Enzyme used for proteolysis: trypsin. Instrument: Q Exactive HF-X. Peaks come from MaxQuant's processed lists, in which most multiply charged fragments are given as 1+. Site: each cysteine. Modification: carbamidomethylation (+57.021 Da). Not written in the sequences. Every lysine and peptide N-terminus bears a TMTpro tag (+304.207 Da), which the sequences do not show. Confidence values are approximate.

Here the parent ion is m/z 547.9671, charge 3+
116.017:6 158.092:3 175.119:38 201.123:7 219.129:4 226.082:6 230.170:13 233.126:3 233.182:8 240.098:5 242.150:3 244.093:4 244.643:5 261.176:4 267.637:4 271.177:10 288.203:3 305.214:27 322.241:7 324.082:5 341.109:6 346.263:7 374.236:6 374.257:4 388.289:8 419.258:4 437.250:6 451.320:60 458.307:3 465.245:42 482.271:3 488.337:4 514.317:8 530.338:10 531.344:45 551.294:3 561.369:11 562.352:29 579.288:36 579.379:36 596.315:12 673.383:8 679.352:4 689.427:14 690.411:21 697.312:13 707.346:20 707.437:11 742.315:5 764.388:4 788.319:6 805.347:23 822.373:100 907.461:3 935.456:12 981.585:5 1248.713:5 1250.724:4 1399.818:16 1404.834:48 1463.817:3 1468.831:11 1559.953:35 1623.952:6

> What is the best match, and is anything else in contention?
CNQDLQQK
Reliability: near certain
Also possible: -

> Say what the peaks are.
451.320 -> y1; 579.379 -> y2; 707.437 -> y3; 465.245 -> b1; 579.288 -> b2; 707.346 -> b3; 822.373 -> b4; 935.456 -> b5; 561.369 -> y2-H2O; 562.352 -> y2-NH3; 689.427 -> y3-H2O; 690.411 -> y3-NH3; 805.347 -> b4-NH3; 437.250 -> a1; 551.294 -> a2; 679.352 -> a3; 907.461 -> a5; 242.150 -> internal LQ; 244.093 -> internal QD; 305.214 -> intact tag

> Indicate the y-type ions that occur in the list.
y1, y2 and y3.

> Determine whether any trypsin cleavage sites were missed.
There are none.

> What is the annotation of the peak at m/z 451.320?
The peak at m/z 451.320 is assigned to y1, which represents the last residue (K), charge 1+.